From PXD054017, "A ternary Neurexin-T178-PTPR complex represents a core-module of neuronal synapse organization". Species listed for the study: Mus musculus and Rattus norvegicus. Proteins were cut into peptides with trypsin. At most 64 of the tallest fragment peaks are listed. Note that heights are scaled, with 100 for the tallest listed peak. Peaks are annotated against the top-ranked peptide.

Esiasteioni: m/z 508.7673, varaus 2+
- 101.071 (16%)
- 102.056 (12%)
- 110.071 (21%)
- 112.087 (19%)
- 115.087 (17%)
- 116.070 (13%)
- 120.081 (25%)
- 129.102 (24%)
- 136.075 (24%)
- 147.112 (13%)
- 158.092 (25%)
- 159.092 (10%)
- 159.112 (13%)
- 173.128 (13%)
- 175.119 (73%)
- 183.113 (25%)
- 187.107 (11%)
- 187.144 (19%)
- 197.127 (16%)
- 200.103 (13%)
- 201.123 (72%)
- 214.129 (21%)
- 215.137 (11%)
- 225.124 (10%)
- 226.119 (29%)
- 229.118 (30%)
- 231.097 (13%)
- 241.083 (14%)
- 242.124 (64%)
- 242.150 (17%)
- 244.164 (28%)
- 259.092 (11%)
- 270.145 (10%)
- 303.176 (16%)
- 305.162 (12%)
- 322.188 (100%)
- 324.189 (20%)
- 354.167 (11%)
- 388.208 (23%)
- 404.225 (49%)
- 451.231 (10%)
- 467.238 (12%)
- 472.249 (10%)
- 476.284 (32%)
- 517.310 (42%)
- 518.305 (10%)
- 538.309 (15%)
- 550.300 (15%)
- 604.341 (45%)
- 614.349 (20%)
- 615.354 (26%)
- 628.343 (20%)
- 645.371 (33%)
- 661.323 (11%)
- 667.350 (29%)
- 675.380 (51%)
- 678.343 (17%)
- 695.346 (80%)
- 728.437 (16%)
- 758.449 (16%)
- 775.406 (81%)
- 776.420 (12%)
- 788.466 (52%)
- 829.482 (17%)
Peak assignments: {"175.119": "y1", "322.188": "y2", "451.231": "y3", "550.300": "y4", "775.406": "y6", "388.208": "y6++", "242.124": "b2", "467.238": "b4", "695.346": "b6", "158.092": "y1-NH3", "305.162": "y2-NH3", "661.323": "y5-NH3", "214.129": "a2", "667.350": "a6", "101.071": "Imm-Q", "102.056": "Imm-E", "112.087": "Imm-R-NH3", "120.081": "Imm-F"}
Best hit: [Formyl]-GRPQVEFR, probability 90%
PTMs: formylation on the N-terminus
Formula: C44H69N15O13
Monoisotopic mass: 1015.5199 Da
Explained intensity: 38%
Backbone bonds with an ion: 5 of 7
Precursor neutral mass: 1015.520 Da
Order not fixed by the main ion series: G1-R2, P3-Q4